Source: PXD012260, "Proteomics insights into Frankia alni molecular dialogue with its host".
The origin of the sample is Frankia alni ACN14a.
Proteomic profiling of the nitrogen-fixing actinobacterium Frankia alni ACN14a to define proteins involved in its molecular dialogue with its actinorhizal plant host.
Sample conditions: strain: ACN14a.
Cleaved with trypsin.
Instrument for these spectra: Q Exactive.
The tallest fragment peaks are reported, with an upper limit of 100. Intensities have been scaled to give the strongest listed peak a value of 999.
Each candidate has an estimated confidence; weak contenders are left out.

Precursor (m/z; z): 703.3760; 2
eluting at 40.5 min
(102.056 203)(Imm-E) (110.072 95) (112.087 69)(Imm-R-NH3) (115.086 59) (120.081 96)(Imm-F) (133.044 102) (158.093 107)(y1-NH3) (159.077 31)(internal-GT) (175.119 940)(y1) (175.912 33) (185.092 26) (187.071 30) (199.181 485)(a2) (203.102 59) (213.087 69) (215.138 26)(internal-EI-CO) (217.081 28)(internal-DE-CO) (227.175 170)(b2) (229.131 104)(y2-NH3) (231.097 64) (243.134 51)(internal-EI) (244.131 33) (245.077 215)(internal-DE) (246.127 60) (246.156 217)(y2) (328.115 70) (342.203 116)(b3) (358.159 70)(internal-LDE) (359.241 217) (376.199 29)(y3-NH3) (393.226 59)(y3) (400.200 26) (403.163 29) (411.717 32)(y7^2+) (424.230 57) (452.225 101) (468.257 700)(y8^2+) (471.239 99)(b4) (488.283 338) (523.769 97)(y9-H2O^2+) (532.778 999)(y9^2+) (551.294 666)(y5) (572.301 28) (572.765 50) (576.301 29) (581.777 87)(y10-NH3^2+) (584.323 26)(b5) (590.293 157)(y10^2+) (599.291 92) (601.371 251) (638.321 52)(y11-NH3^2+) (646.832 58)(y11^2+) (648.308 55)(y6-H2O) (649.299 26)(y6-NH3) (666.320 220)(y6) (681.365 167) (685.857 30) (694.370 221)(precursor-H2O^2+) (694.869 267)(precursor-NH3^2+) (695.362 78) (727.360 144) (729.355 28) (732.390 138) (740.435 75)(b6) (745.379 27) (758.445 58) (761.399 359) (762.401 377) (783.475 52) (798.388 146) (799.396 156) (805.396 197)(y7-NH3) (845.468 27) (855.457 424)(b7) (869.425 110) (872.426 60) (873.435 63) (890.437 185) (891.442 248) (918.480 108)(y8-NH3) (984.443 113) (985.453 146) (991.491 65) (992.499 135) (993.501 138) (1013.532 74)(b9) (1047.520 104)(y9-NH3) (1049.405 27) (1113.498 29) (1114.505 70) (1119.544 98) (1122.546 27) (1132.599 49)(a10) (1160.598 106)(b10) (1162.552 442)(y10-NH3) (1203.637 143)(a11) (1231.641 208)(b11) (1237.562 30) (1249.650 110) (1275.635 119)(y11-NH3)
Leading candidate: ILDEIRDGTFAR, probability 0.99
Chemical formula: C61H100N18O20
Monoisotopic mass: 1404.7361 Da
Error: +0.9 ppm
Matched intensity: 62%
Protein match: Ketol-acid reductoisomerase (NADP(+)) (ilvC, Q0RDI8)
Residues: 278-289
Species: Frankia alni
Probable co-eluting peptide: SGVAHFQAADETEC[+57.0215]LELAR [z=3] - b3 244.13, y3 359.24, b5 452.23, y4 488.28, b6 599.29, y5 601.37, y6 761.40, b8 798.39, b9 869.43, y7 890.44, y8 991.49, b11 1113.50